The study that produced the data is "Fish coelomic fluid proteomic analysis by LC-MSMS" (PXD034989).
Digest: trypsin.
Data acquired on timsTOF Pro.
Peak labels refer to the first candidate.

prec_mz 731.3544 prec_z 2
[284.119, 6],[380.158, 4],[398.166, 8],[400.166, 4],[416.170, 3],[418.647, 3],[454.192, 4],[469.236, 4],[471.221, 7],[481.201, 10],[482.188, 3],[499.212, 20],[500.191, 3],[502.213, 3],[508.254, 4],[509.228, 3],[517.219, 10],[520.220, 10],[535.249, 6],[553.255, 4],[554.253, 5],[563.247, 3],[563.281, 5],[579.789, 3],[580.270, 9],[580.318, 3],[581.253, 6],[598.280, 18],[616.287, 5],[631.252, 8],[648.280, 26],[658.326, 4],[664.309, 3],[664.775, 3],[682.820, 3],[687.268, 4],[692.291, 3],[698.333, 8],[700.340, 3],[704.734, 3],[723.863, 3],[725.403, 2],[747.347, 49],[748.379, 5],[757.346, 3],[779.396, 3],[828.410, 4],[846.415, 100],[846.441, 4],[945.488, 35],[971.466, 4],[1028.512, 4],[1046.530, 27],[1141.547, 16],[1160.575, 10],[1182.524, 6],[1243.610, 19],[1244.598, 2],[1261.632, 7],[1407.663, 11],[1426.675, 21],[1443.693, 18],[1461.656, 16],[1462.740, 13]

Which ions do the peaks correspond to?
846.42 is y7, 747.35 is y6, 945.49 is y8, 1046.53 is y9, 648.28 is y5, 499.21 is b5-H2O, 1243.61 is y11-H2O, 598.28 is b6-H2O, 520.22 is y4, 517.22 is b5, 1160.58 is y10, 698.33 is b7-NH3, 631.25 is y5-NH3, 398.17 is b4-H2O, 1261.63 is y11, 284.12 is b3-H2O, 616.29 is b6, 658.33 is y12-NH3 2+, 1028.51 is y9-H2O, 828.41 is y7-H2O, 416.17 is b4, 502.21 is y4-H2O, 500.19 is b5-NH3, 1244.60 is y11-NH3

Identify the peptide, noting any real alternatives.
EATNTVVVQEDEK
Estimated probability: 99%

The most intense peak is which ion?
The ion y7 gives the peak at m/z 846.415; it corresponds to the last 7 residues (VVQEDEK), charge 1+.

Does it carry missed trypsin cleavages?
No missed cleavages.